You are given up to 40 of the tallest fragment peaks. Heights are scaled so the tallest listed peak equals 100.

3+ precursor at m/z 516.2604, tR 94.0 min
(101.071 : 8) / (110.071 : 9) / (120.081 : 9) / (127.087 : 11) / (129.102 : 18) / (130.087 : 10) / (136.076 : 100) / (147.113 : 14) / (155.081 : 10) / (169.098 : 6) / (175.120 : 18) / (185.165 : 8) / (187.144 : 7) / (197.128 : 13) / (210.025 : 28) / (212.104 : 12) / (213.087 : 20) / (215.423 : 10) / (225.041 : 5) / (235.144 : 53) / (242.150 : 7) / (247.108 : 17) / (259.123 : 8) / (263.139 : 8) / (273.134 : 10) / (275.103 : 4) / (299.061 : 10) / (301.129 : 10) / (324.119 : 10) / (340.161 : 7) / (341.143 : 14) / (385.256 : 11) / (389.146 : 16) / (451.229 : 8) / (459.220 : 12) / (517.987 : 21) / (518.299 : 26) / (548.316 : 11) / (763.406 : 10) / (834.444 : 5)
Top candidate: (pyro)-QYNVGPAASQYPLR 99%
Mods: cyclisation to pyroglutamate on the N-terminus | Chemical formula: C70H103N19O21 | Backbone bonds with an ion: 7 of 13 | Observed mass: 1545.759 Da | Order not fixed by the main ion series: Q1-Y2, V4-A7, S9-Q10, P12-L13
What each peak is:
* 101.071 = imm. Q
* 136.076 = imm. Y
* 175.120 = y1
* 247.108 = a2
* 275.103 = b2
* 385.256 = y3
* 389.146 = b3
* 548.316 = y4
* 763.406 = y6
* 834.444 = y7

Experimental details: Proteolysis: trypsin. MS/MS acquired on Q Exactive HF.